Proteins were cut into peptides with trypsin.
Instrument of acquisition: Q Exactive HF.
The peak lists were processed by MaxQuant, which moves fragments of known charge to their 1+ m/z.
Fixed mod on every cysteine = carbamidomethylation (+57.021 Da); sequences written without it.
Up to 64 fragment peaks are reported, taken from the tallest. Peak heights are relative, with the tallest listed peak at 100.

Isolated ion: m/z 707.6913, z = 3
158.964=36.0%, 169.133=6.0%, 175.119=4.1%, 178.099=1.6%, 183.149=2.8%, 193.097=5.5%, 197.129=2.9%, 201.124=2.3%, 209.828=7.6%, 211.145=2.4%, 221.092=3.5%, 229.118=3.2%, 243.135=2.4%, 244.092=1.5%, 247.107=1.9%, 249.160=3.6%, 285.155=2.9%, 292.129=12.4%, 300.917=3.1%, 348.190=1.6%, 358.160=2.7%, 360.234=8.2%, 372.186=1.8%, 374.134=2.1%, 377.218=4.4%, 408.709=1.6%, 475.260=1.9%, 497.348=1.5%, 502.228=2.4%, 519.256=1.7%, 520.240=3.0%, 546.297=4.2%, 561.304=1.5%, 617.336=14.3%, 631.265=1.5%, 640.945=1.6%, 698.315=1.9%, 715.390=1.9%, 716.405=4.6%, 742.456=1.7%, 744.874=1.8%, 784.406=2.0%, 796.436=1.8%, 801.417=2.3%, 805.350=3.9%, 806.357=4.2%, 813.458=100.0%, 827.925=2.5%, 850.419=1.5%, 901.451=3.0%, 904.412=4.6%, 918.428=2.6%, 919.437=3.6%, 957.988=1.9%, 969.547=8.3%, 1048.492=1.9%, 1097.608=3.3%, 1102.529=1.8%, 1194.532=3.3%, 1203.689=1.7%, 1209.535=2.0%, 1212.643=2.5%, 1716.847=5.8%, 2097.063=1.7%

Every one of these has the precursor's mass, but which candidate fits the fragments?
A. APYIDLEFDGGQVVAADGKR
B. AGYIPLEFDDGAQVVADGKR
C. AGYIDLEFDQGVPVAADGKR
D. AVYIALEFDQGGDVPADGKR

Choice C, AGYIDLEFDQGVPVAADGKR. Matched b and y ions: 6 for A, 6 for B, 16 for C and 4 for D.

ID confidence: 0.99
Peak identities:
169.133 → int. VP-CO
175.119 → y(1)
193.097 → int. GY-CO
197.129 → int. VP
201.124 → int. ID-CO
221.092 → int. GY
229.118 → int. ID
243.135 → int. LE
244.092 → int. DQ
285.155 → int. QGV
292.129 → b(3)
358.160 → int. DLE
360.234 → y(3)
372.186 → int. ADGK
475.260 → y(4)
502.228 → b(5)-H2O
520.240 → b(5)
546.297 → y(5)
617.336 → y(6)
716.405 → y(7)
744.874 → y(14)++
796.436 → y(8)-NH3
801.417 → y(15)++
813.458 → y(8)
850.419 → y(16)-NH3++
969.547 → y(10)
1097.608 → y(11)
1209.535 → b(11)
1212.643 → y(12)
1716.847 → y(16)